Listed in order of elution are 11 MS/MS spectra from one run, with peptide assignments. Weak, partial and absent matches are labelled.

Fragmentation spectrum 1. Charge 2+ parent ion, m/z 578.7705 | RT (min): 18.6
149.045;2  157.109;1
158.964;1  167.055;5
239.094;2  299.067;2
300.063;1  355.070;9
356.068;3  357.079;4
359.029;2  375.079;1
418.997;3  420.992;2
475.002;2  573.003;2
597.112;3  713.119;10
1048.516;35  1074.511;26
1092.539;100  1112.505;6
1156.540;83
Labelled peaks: none made
Proposed peptides: not identified

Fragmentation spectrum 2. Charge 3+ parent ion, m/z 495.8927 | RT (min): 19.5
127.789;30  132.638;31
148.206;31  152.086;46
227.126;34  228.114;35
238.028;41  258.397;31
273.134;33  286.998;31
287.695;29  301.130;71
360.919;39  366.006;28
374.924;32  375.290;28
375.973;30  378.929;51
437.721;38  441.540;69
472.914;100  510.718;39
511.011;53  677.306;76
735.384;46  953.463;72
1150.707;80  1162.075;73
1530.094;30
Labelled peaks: none made
Proposed peptides: none found

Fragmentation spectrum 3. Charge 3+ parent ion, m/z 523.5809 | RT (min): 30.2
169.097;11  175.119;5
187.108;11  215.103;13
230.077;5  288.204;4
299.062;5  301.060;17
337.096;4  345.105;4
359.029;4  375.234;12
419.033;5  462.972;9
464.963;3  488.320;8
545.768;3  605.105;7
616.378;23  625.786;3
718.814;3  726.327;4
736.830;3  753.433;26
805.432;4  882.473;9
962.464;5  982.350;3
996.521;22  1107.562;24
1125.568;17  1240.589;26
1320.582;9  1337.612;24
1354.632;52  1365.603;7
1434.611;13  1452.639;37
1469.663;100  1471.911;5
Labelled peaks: none made
Proposed peptides: no confident match

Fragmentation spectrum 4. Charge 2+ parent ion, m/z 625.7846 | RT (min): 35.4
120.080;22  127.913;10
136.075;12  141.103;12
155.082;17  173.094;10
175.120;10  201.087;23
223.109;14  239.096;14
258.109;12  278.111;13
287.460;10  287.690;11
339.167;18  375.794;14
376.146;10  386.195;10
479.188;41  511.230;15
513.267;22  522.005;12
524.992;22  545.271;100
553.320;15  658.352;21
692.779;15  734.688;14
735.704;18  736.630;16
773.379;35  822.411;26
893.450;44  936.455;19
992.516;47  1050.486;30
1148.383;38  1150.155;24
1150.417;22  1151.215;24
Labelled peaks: 136.075 (Imm-Y), 173.094 (a2), 175.120 (y1), 201.087 (b2), 545.271 (y5), 658.352 (y6), 773.379 (y7), 936.455 (y8), 1050.486 (y9)
Proposed peptides:
1) AENYDIPSADR (secure)
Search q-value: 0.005

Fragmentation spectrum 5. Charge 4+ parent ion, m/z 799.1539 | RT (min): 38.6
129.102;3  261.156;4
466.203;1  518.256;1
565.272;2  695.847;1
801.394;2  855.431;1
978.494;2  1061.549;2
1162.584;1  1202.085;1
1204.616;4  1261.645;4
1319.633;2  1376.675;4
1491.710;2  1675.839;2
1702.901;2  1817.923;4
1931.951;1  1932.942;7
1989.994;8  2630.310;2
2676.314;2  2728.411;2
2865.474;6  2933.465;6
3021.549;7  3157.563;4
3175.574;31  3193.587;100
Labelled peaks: none made
Proposed peptides: unknown

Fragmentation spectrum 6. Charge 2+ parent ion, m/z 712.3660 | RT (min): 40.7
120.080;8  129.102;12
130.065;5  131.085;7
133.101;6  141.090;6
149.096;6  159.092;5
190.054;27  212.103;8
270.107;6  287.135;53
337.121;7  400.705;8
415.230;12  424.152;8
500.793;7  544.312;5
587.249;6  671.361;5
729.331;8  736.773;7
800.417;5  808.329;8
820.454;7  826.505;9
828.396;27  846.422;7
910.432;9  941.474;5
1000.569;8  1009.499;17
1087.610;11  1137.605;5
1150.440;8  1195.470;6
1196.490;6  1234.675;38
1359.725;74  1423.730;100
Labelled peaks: none made
Proposed peptides: none found

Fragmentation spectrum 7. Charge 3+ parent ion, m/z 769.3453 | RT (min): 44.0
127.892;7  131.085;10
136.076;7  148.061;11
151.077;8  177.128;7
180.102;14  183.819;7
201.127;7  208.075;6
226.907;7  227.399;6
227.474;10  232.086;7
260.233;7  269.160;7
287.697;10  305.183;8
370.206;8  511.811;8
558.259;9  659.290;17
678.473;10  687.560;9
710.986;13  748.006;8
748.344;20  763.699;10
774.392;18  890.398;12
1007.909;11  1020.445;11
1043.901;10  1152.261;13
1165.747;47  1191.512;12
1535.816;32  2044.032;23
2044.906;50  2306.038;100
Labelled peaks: 269.160 (y2), 370.206 (y3), 558.259 (b10(2+)), 659.290 (b12(2+)), 748.006 (prec-64(3+)), 748.344 (prec-64(3+) M+1), 774.392 (b7), 1191.512 (y10)
Proposed peptides:
1) LM(ox)GGKRDPEDSDVFEEDTHL (probable)
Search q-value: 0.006

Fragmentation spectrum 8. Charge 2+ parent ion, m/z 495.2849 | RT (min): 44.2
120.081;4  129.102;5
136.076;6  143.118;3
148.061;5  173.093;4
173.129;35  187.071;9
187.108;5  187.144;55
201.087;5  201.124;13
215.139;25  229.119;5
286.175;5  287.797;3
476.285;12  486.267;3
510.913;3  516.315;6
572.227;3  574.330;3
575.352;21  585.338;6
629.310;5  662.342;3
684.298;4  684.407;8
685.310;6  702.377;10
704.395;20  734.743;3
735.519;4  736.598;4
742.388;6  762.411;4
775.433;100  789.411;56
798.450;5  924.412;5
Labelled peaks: 173.093 (int(AE-28)), 187.108 (int(VS)), 187.144 (a2), 201.087 (int(AE)), 201.124 (int(EV-28)), 215.139 (b2), 229.119 (int(EV)), 286.175 (b3), 476.285 (y4), 575.352 (y5), 704.395 (y6), 775.433 (y7)
Proposed peptides:
1) TLAEVSTRL (probable)
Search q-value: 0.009

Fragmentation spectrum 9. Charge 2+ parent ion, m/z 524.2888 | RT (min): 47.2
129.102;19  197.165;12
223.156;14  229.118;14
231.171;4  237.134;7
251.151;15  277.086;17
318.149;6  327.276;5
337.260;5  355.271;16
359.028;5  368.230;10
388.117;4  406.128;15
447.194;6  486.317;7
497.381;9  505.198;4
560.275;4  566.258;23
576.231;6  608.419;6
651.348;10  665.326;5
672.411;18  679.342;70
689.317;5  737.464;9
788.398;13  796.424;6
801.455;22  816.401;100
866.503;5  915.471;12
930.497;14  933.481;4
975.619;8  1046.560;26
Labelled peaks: 229.118 (y2-18), 327.276 (a3), 337.260 (b3-18), 355.271 (b3), 505.198 (y4-18), 672.411 (b6), 788.398 (y7-18), 801.455 (b7), 866.503 (b8-64), 930.497 (b8)
Proposed peptides:
1) KIIGIM(ox)EEV (favoured)
2) KILSVMELD (outside chance)
The fragments do not clearly separate these candidates.

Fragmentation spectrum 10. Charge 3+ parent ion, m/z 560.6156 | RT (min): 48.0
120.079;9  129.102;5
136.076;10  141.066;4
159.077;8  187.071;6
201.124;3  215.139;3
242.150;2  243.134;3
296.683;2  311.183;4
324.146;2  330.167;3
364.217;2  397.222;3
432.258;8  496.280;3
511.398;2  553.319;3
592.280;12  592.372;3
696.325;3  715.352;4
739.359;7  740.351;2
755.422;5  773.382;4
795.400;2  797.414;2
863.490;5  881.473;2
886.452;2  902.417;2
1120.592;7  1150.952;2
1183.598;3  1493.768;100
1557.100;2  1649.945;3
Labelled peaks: 120.079 (Imm-F), 136.076 (Imm-Y), 159.077 (a2), 187.071 (b2), 201.124 (int(SI)), 311.183 (int(PGR)), 432.258 (y4), 592.280 (y6), 739.359 (y7), 902.417 (y8), 1183.598 (y11), 1493.768 (y14)
Proposed peptides:
1) GEPGRPALYFCGSIRG (probable)
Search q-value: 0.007

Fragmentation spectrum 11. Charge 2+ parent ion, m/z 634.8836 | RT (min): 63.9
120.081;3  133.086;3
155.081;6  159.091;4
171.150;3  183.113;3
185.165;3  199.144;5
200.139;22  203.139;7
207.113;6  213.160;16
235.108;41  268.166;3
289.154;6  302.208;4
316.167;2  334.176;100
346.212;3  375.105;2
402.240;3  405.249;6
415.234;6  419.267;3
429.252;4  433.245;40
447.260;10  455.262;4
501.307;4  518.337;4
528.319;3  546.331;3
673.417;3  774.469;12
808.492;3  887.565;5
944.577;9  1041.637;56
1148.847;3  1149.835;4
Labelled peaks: 200.139 (a2), 268.166 (int(IPG)), 429.252 (y4-18), 447.260 (y4), 673.417 (y6), 774.469 (y7), 887.565 (y8), 944.577 (y9), 1041.637 (y10)
Proposed peptides:
1) NIPGITLLNVSK (probable)
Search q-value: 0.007

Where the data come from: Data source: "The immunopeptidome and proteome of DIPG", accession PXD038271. The sample was sourced from Homo sapiens. Immunopeptidomics of patient-derived diffuse intrinsic pontine glioma (DIPG) cell lines to find HLA class I-presented peptide targets for immunotherapy. Four HLA-A*02:01-positive cell lines were lysed and HLA complexes captured sequentially, first with the anti-HLA-A2 antibody BB7.2, then with the pan class I antibody W6/32, giving one run per antibody per line. Cell pellets lysed in IGEPAL buffer; serial immunoaffinity capture (BB7.2 then W6/32); acid elution, 5 kDa filter, C18 desalting, iRT spike; nanoLC-MS/MS on Q Exactive Plus, DDA, HCD. The samples were not digested with a protease.